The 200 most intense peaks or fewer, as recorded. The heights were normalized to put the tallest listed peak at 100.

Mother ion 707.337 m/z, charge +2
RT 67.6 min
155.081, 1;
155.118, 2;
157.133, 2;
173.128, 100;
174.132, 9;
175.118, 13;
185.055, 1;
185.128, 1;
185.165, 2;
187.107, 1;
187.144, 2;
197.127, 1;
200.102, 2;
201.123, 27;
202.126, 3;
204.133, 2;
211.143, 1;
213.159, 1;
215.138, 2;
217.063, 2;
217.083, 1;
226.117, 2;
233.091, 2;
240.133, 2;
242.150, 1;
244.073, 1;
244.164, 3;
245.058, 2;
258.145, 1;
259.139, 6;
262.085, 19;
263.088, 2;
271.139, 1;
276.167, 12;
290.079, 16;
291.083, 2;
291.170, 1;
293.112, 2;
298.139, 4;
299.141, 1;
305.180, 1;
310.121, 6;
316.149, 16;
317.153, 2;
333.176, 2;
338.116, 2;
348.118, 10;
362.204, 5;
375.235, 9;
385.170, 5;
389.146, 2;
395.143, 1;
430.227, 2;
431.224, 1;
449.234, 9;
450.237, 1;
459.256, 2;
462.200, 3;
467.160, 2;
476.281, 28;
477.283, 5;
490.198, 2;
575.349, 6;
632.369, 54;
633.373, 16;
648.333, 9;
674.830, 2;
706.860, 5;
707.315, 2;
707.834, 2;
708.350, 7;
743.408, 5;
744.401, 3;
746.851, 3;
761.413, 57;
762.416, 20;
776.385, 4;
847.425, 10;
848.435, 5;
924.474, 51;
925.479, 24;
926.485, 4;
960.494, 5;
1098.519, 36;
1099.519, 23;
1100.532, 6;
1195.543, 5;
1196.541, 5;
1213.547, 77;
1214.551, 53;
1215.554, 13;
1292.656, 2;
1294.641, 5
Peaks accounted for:
* 173.128 = a(2)
* 174.132 = a(2) isotope
* 175.118 = y(1)
* 201.123 = b(2)
* 202.126 = b(2) isotope
* 240.133 = int. GVT-H2O
* 258.145 = int. GVT
* 259.139 = y(2)-NH3
* 262.085 = int. DC(pam)-CO
* 263.088 = int. DC(pam)-CO isotope
* 276.167 = y(2)
* 290.079 = int. DC(pam)
* 291.083 = int. DC(pam) isotope
* 293.112 = int. YE
* 298.139 = b(3)-H2O
* 299.141 = b(3)-H2O isotope
* 310.121 = int. C(pam)Y-CO
* 316.149 = b(3)
* 317.153 = b(3) isotope
* 338.116 = int. C(pam)Y
* 375.235 = y(3)
* 389.146 = int. VDC(pam)
* 459.256 = y(4)-NH3
* 462.200 = a(4)
* 467.160 = int. C(pam)YE
* 476.281 = y(4)
* 477.283 = y(4) isotope
* 490.198 = b(4)
* 575.349 = y(5)
* 632.369 = y(6)
* 633.373 = y(6) isotope
* 743.408 = y(7)-H2O
* 761.413 = y(7)
* 762.416 = y(7) isotope
* 924.474 = y(8)
* 925.479 = y(8) isotope
* 926.485 = y(8) 2nd isotope
* 1098.519 = y(9)
* 1099.519 = y(9) isotope
* 1195.543 = y(10)-H2O
* 1196.541 = y(10)-H2O isotope
* 1213.547 = y(10)
* 1214.551 = y(10) isotope
* 1215.554 = y(10) 2nd isotope
Sequences that fit:
1) TVDC(pam)YEGVTVTR - highly likely
PTMs: propionamide on C4
Explained intensity: 83%
Backbone bonds with an ion: 10 of 11
Order not shown by the fragments: T1-V2

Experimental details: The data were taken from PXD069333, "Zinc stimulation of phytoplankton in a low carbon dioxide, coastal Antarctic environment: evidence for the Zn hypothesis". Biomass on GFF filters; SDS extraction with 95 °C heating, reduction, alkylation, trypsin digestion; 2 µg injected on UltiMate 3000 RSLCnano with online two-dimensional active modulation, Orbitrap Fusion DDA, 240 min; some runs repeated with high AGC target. Conditions of this sample: organism: marine phytoplankton community (marine metagenome); material: seawater particulate biomass on GFF filter; setting: coastal Antarctic surface ocean, shipboard incubation. Proteins were subjected to digestion with trypsin. Note that the instrument was Orbitrap Fusion.